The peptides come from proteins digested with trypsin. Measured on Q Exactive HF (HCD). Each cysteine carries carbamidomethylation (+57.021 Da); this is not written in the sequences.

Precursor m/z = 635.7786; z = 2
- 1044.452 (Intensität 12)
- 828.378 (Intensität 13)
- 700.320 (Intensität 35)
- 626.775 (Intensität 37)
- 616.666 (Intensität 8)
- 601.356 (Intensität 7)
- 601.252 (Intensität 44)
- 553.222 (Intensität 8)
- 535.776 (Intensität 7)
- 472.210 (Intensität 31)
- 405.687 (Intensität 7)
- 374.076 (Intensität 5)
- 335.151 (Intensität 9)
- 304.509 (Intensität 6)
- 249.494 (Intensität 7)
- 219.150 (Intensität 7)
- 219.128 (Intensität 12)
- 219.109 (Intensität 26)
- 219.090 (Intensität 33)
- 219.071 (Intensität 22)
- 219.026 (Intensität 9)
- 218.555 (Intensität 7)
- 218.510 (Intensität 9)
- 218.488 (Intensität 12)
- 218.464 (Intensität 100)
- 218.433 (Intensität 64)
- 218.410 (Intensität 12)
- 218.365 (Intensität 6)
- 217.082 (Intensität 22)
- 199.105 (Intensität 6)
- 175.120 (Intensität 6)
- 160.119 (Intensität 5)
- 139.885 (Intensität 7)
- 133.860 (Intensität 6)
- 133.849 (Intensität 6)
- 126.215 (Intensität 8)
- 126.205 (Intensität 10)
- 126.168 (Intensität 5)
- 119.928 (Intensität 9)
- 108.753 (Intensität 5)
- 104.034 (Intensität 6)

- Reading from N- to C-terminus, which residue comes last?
  R = arginine.

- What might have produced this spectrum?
  EPSEQVEHCR
Est. probability: 0.99

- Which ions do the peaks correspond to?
  y1	175.12
a2	199.11
y2	335.15
y6-H2O^2+	405.69
y3	472.21
b5-H2O	553.22
y4	601.25
parent-H2O^2+	626.78
y5	700.32
y6	828.38
y8	1044.45

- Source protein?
  Malic enzyme (Men, Q9NIW2), residues 253 to 262 (shared; other genes: 8).